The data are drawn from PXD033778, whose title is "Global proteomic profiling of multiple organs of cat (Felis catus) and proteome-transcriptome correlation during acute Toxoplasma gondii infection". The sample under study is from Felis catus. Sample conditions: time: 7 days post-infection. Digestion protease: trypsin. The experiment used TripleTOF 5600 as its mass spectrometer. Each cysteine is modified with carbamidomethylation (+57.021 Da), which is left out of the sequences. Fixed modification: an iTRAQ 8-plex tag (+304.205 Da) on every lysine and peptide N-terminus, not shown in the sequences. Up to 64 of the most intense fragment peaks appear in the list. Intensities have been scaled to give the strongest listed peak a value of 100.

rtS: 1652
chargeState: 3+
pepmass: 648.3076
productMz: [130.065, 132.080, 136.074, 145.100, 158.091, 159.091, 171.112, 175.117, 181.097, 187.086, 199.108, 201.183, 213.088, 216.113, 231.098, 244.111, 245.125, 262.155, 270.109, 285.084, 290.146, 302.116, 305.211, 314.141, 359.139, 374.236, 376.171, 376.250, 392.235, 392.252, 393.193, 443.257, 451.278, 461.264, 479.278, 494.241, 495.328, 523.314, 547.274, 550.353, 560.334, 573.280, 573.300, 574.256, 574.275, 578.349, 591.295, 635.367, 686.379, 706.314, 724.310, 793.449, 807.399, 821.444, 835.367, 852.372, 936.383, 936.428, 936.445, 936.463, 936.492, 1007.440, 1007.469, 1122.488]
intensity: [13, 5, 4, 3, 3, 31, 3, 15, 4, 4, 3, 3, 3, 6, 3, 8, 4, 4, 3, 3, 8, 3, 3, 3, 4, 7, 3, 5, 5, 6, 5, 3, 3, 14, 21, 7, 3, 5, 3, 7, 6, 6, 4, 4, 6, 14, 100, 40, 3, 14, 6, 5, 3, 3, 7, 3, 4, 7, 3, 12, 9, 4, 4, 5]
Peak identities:
  175.117 y1
  262.155 y2
  393.193 y3
  494.241 y4
  591.295 y5
  706.314 y6
  835.367 y7
  1007.440 y9
  1122.488 y10
  392.252 b1
  479.278 b2
  578.349 b3
  635.367 b4
  821.444 b5
  936.463 b6
  158.091 y1-NH3
  245.125 y2-NH3
  376.171 y3-NH3
  573.280 y5-H2O
  574.275 y5-NH3
  724.310 y13-NH3²⁺
  461.264 b2-H2O
  560.334 b3-H2O
  451.278 a2
  550.353 a3
  793.449 a5
  171.112 PT-CO internal
  181.097 PT-H2O internal
  199.108 PT internal
  213.088 DP internal
  231.098 TE internal
  302.116 WD internal
  359.139 GWD internal
  159.091 immonium W
  305.211 intact tag
Best hit: SSVGWDATEDPTMSR (99%)
Formula: C74[13C]7H127N22[15N]O30S | Theoretical neutral mass: 1941.9045 Da | Mass error: -1.8 ppm | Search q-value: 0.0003 | From protein: Rho GTPase activating protein 25 (ARHGAP25, A0ABI7XC87) | Protein positions: 379-393 | Taxon: Felis catus | Neutral mass: 1941.901 Da | Order taken from the database: A7-T8